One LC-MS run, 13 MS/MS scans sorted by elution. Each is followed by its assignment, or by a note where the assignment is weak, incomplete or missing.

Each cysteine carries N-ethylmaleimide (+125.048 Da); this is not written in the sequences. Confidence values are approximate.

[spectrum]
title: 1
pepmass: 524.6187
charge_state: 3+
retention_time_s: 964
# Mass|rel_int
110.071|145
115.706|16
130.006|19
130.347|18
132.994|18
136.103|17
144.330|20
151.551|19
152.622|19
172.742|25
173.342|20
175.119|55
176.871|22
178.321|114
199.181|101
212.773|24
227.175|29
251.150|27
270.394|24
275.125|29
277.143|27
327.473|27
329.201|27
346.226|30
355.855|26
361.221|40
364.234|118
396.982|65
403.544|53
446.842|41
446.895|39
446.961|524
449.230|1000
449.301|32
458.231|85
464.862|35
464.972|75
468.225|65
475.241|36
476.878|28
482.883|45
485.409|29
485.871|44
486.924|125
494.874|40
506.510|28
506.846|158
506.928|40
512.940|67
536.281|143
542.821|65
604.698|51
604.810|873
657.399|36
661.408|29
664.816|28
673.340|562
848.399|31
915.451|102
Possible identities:
* LLHHRPPASSDSVR, 90%
Matched intensity: 64%
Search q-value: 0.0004
Precursor neutral mass: 1570.834 Da
Order taken from the database: P6-D11, S12-V13
Identified fragments: 175.119 (y1); 361.221 (y3); 915.451 (y9); 458.231 (y9 2+); 536.281 (y10 2+); 604.810 (y11 2+); 403.544 (y11 3+); 673.340 (y12 2+); 486.924 (y13 3+); 227.175 (b2); 364.234 (b3); 251.150 (b4 2+); 657.399 (b5); 329.201 (b5 2+); 449.230 (y9-H2O 2+); 346.226 (b3-H2O); 199.181 (a2); 275.125 (int HH); 110.071 (H immonium)

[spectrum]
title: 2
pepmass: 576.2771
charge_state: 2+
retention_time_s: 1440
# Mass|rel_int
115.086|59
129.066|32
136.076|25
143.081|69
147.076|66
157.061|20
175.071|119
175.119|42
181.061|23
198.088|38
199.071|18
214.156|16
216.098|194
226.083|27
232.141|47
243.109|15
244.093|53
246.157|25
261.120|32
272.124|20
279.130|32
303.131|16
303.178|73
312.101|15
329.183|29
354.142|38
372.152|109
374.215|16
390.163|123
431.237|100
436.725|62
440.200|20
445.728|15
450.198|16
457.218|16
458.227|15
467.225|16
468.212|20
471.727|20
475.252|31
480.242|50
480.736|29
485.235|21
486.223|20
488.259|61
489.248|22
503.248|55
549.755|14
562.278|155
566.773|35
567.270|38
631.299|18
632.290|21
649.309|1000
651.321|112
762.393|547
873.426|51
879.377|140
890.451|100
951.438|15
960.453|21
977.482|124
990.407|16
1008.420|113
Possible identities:
* SSSQISMQAGR, 99%
Matched intensity: 76%
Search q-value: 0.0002
Precursor neutral mass: 1150.540 Da
Order taken from the database: none
Identified fragments: 175.119 (y1); 232.141 (y2); 303.178 (y3); 431.237 (y4); 562.278 (y5); 649.309 (y6); 762.393 (y7); 890.451 (y8); 445.728 (y8 2+); 977.482 (y9); 489.248 (y9 2+); 175.071 (b2); 390.163 (b4); 503.248 (b5); 631.299 (y6-H2O); 873.426 (y8-NH3); 436.725 (y8-H2O 2+); 960.453 (y9-NH3); 480.242 (y9-H2O 2+); 480.736 (y9-NH3 2+); 157.061 (b2-H2O); 244.093 (b3-H2O); 372.152 (b4-H2O); 485.235 (b5-H2O); 486.223 (b5-NH3); 147.076 (a2); 475.252 (a5); 567.270 (precursor-H2O 2+); 129.066 (int AG); 198.088 (int SQ-H2O); 216.098 (int SQ); 303.131 (int SSQ); 329.183 (int SQI)
Looks chimeric with: AAECYNQAR, 2+, precursor 575.75. Ions: 143.081 (b2); 246.157 (y2); 272.124 (b3); 374.215 (y3); 488.259 (y4); 651.321 (y5); 879.377 (y6); 1008.420 (y7)

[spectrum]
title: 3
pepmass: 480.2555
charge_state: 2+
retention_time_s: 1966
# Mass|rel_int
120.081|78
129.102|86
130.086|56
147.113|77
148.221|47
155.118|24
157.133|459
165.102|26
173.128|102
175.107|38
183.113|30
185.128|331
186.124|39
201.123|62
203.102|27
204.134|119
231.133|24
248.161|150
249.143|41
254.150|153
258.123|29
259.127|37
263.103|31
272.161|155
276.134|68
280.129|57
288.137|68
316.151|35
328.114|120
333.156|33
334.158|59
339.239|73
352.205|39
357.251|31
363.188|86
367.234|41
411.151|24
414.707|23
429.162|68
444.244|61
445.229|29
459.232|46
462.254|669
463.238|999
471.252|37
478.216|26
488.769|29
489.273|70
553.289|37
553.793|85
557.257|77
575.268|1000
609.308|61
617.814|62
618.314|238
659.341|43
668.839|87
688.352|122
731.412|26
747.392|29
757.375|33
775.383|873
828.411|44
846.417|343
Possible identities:
* LASLPDDTK, 99%
Matched intensity: 57%
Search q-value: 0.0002
Precursor neutral mass: 958.496 Da
Order taken from the database: none
Identified fragments: 147.113 (y1); 248.161 (y2); 363.188 (y3); 478.216 (y4); 575.268 (y5); 288.137 (y5 2+); 688.352 (y6); 775.383 (y7); 846.417 (y8); 185.128 (b2); 272.161 (b3); 129.102 (y1-H2O); 130.086 (y1-NH3); 231.133 (y2-NH3); 557.257 (y5-H2O); 757.375 (y7-H2O); 828.411 (y8-H2O); 414.707 (y8-H2O 2+); 254.150 (b3-H2O); 367.234 (b4-H2O); 157.133 (a2); 471.252 (precursor-H2O 2+); 173.128 (int SL-CO); 183.113 (int SL-H2O); 201.123 (int SL); 328.114 (int PDD); 429.162 (int PDDT)

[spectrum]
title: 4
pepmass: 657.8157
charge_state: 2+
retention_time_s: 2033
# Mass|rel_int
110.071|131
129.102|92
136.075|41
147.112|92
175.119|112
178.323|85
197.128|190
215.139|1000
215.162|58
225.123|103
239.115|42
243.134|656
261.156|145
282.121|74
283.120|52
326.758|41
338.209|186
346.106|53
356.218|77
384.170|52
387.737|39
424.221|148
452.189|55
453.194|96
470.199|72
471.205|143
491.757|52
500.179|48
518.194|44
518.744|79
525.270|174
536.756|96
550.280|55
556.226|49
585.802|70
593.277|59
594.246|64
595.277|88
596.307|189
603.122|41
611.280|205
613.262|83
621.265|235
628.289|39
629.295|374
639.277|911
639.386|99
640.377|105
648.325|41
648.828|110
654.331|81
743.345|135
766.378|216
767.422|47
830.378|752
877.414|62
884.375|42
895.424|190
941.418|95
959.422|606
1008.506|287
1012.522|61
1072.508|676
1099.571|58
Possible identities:
* EILESM(ox)ATYNK, 99%
Matched intensity: 58%
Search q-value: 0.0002
Precursor neutral mass: 1313.617 Da
Order taken from the database: E1-I2
Identified fragments: 147.112 (y1); 261.156 (y2); 424.221 (y3); 525.270 (y4); 596.307 (y5); 743.345 (y6); 830.378 (y7); 959.422 (y8); 1072.508 (y9); 536.756 (y9 2+); 243.134 (b2); 356.218 (b3); 129.102 (y1-H2O); 766.378 (y7-CH4SO); 895.424 (y8-CH4SO); 941.418 (y8-H2O); 471.205 (y8-H2O 2+); 1008.506 (y9-CH4SO); 225.123 (b2-H2O); 338.209 (b3-H2O); 215.139 (a2); 136.075 (Y immonium)

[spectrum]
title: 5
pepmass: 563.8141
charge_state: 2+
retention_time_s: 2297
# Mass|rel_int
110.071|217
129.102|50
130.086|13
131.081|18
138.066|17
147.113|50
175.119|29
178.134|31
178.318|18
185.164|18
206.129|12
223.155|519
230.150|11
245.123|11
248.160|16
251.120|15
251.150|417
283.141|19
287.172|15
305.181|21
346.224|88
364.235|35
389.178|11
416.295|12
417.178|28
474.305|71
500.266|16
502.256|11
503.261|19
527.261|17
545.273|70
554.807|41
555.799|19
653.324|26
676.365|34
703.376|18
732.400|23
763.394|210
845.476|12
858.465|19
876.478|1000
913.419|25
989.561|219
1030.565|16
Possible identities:
* HILSSDVISR, 99%
Matched intensity: 82%
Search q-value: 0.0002
Precursor neutral mass: 1125.614 Da
Order taken from the database: S5-D6, V7-S9
Identified fragments: 175.119 (y1); 474.305 (y4); 676.365 (y6); 763.394 (y7); 876.478 (y8); 989.561 (y9); 251.150 (b2); 364.235 (b3); 653.324 (b6); 245.123 (y2-NH3); 858.465 (y8-H2O); 346.224 (b3-H2O); 223.155 (a2); 554.807 (precursor-H2O 2+); 110.071 (H immonium)

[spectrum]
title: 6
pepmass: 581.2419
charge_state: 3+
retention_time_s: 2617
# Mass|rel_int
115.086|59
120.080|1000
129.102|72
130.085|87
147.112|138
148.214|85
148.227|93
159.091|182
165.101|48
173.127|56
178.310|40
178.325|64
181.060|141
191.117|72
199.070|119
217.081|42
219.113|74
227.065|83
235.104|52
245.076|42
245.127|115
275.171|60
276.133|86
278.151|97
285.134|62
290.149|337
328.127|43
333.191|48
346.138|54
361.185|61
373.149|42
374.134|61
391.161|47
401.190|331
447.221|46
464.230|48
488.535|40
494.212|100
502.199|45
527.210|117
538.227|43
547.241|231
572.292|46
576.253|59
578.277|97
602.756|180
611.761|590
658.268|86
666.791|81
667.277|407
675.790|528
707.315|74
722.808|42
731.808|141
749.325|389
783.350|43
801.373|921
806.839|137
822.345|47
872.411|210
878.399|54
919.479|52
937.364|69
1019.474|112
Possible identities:
* EDFQERDDENWMK, 99%
Matched intensity: 54%
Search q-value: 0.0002
Precursor neutral mass: 1740.704 Da
Order taken from the database: none
Identified fragments: 147.112 (y1); 278.151 (y2); 464.230 (y3); 578.277 (y4); 707.315 (y5); 822.345 (y6); 937.364 (y7); 547.241 (y8 2+); 611.761 (y9 2+); 675.790 (y10 2+); 749.325 (y11 2+); 806.839 (y12 2+); 245.076 (b2); 129.102 (y1-H2O); 130.085 (y1-NH3); 538.227 (y8-H2O 2+); 602.756 (y9-H2O 2+); 666.791 (y10-H2O 2+); 667.277 (y10-NH3 2+); 227.065 (b2-H2O); 374.134 (b3-H2O); 502.199 (b4-H2O); 217.081 (a2); 276.133 (int FQ); 391.161 (int DFQ); 120.080 (F immonium); 159.091 (W immonium)

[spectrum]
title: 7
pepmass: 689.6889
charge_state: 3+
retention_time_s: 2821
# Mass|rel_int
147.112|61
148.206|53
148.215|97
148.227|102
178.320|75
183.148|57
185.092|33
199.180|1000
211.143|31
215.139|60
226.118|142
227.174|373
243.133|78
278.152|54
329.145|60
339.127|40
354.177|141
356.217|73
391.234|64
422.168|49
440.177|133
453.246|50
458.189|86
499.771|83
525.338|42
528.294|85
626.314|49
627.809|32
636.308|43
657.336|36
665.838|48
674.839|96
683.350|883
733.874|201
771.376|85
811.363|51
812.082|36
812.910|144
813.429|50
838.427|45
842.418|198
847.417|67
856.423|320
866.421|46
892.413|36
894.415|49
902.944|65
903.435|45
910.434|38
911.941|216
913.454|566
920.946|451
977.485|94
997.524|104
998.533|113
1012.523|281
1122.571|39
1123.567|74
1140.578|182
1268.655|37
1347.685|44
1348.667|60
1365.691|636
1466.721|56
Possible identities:
* IIESGTTPQQVAANEHLMK, 99%
Matched intensity: 78%
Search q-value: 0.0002
Precursor neutral mass: 2066.045 Da
Order taken from the database: G5-T6, P8-Q9
Identified fragments: 147.112 (y1); 278.152 (y2); 391.234 (y3); 528.294 (y4); 657.336 (y5); 771.376 (y6); 842.418 (y7); 913.454 (y8); 1012.523 (y9); 1140.578 (y10); 1365.691 (y12); 683.350 (y12 2+); 733.874 (y13 2+); 812.910 (y15 2+); 856.423 (y16 2+); 920.946 (y17 2+); 977.485 (y18 2+); 227.174 (b2); 356.217 (b3); 1122.571 (y10-H2O); 626.314 (y11-NH3 2+); 1347.685 (y12-H2O); 1348.667 (y12-NH3); 674.839 (y12-NH3 2+); 847.417 (y16-H2O 2+); 911.941 (y17-H2O 2+); 199.180 (a2); 215.139 (int IE-CO); 226.118 (int PQ); 243.133 (int IE); 354.177 (int PQQ); 453.246 (int PQQV)

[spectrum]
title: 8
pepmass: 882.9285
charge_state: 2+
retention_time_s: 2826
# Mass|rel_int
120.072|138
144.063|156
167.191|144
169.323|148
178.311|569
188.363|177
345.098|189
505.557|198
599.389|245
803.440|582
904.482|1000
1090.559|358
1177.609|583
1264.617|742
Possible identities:
* LSNGESSWTGASAQLTR, 90%
Matched intensity: 62%
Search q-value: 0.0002
Precursor neutral mass: 1763.842 Da
Order taken from the database: L1-E5, G10-R17
Identified fragments: 803.440 (y8); 904.482 (y9); 1090.559 (y10); 1177.609 (y11); 1264.617 (y12)

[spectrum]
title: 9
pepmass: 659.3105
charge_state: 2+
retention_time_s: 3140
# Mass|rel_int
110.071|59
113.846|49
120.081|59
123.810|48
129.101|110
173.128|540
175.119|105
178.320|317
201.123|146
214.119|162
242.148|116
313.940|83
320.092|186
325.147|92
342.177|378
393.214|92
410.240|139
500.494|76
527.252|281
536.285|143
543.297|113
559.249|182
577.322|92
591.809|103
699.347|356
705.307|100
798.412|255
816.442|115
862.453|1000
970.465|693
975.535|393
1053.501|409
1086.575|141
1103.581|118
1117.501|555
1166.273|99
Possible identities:
* TVM(ox)GDVYVFDR, 99%
Matched intensity: 49%
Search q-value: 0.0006
Precursor neutral mass: 1316.606 Da
Order taken from the database: T1-V2, G4-D5, V8-D10
Identified fragments: 175.119 (y1); 536.285 (y4); 699.347 (y5); 798.412 (y6); 970.465 (y8); 1117.501 (y9); 559.249 (y9 2+); 201.123 (b2); 1053.501 (y9-CH4SO); 527.252 (y9-CH4SO 2+); 173.128 (a2); 320.092 (int M(ox)GD); 120.081 (F immonium)

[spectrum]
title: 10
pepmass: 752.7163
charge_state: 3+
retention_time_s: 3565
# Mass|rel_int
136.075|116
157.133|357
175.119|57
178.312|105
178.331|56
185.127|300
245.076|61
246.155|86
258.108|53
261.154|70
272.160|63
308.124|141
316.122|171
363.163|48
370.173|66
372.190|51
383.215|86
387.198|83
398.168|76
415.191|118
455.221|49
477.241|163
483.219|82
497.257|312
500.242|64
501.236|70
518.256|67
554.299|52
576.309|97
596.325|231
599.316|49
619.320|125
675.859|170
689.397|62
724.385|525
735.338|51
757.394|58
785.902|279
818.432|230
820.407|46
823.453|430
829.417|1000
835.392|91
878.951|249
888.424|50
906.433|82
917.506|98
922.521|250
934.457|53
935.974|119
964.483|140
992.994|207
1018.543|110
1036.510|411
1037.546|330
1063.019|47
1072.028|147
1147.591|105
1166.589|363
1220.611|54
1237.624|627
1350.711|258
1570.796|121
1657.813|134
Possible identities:
* LASGGNVSGYIAEDVVQVNHAR, 99%
Matched intensity: 78%
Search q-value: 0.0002
Precursor neutral mass: 2255.127 Da
Order taken from the database: none
Identified fragments: 175.119 (y1); 246.155 (y2); 383.215 (y3); 497.257 (y4); 596.325 (y5); 724.385 (y6); 823.453 (y7); 922.521 (y8); 1037.546 (y9); 1166.589 (y10); 1237.624 (y11); 619.320 (y11 2+); 1350.711 (y12); 675.859 (y12 2+); 757.394 (y13 2+); 1570.796 (y14); 785.902 (y14 2+); 1657.813 (y15); 829.417 (y15 2+); 878.951 (y16 2+); 935.974 (y17 2+); 964.483 (y18 2+); 992.994 (y19 2+); 1036.510 (y20 2+); 1072.028 (y21 2+); 185.127 (b2); 272.160 (b3); 500.242 (b6); 599.316 (b7); 906.433 (b10); 1220.611 (y11-NH3); 820.407 (y15-H2O 2+); 1063.019 (y21-H2O 2+); 483.219 (b6-NH3); 888.424 (b10-H2O); 157.133 (a2); 308.124 (int SGY); 136.075 (Y immonium)
Looks chimeric with: EDIETVELVGGSTR, 2+, precursor 752.88. Ions: 245.076 (b2); 477.241 (y5); 576.309 (y6); 689.397 (y7); 818.432 (y8); 917.506 (y9); 1147.591 (y11)

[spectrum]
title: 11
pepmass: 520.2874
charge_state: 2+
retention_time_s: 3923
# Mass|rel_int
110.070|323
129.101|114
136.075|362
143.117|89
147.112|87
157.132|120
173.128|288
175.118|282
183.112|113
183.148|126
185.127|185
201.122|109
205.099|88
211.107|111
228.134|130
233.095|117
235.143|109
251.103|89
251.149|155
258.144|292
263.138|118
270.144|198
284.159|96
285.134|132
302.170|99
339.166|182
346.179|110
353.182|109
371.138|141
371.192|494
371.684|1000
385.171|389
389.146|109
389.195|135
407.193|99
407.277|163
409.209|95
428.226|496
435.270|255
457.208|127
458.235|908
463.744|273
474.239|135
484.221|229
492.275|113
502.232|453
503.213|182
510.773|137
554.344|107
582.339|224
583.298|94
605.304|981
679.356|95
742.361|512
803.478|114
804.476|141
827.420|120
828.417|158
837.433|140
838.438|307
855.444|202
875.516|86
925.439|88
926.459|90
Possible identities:
* LALHFDPAR, 99%
Matched intensity: 48%
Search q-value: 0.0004
Precursor neutral mass: 1038.560 Da
Order taken from the database: D6-A8
Identified fragments: 175.118 (y1); 458.235 (y4); 605.304 (y5); 742.361 (y6); 371.684 (y6 2+); 855.444 (y7); 428.226 (y7 2+); 463.744 (y8 2+); 185.127 (b2); 435.270 (b4); 582.339 (b5); 837.433 (y7-H2O); 679.356 (b6-H2O); 157.132 (a2); 407.277 (a4); 554.344 (a5); 251.149 (int LH); 285.134 (int HF); 110.070 (H immonium)

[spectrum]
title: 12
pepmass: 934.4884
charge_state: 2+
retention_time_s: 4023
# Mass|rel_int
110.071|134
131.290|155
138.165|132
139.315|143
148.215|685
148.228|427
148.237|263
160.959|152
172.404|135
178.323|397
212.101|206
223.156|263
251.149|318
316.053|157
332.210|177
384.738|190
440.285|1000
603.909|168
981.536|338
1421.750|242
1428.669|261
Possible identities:
* HLVWESFTNGSAVPPVK, 60%
Precursor neutral mass: 1866.962 Da
Identified fragments: 440.285 (y4); 251.149 (b2); 1428.669 (b13); 332.210 (b3-H2O); 223.156 (a2); 110.071 (H immonium)

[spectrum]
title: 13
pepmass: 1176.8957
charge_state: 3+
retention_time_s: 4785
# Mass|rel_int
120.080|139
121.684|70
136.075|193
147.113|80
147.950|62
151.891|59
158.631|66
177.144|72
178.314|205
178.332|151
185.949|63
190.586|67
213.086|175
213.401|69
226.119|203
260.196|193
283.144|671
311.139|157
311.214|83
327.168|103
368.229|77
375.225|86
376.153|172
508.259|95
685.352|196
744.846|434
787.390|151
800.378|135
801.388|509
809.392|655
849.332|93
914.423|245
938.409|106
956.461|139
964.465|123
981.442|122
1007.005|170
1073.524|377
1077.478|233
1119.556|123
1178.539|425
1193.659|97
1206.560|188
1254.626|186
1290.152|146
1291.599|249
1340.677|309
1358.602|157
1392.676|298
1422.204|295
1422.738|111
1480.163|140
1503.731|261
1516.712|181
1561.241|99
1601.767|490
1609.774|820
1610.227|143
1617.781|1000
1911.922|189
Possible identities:
* FYPDYYTANRPQPQGIPQTLTYGGDYFDIK, 99%
Matched intensity: 70%
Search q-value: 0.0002
Precursor neutral mass: 3527.665 Da
Order taken from the database: F1-Y2, N9-R10, P11-Q12, P13-I16, P17-Q18, Y26-F27
Identified fragments: 147.113 (y1); 260.196 (y2); 375.225 (y3); 685.352 (y5); 800.378 (y6); 914.423 (y8); 1077.478 (y9); 1178.539 (y10); 1392.676 (y12); 1617.781 (y14); 809.392 (y14 2+); 1007.005 (y18 2+); 1254.626 (y22 2+); 1290.152 (y23 2+); 1340.677 (y24 2+); 1422.204 (y25 2+); 1503.731 (y26 2+); 1561.241 (y27 2+); 1609.774 (y28 2+); 1073.524 (y28 3+); 311.139 (b2); 849.332 (b6); 1291.599 (b10); 1516.712 (b12); 1911.922 (b16); 956.461 (b16 2+); 1119.556 (b19 2+); 283.144 (a2); 213.086 (int PD); 226.119 (int PQ); 327.168 (int PQT); 376.153 (int YPD); 120.080 (F immonium); 136.075 (Y immonium)

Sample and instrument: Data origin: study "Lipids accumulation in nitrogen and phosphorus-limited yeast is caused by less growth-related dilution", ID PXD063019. Species in the dataset: Yarrowia lipolytica and Rhodotorula toruloides. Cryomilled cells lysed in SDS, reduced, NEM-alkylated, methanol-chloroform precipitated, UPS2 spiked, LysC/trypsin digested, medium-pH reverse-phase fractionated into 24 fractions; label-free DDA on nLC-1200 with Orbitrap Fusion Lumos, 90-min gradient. Conditions of this sample: strain: IFO0880; material: cells; method: label-free data-dependent acquisition, Orbitrap Fusion Lumos. The sample was digested using trypsin. Fragmentation method: HCD.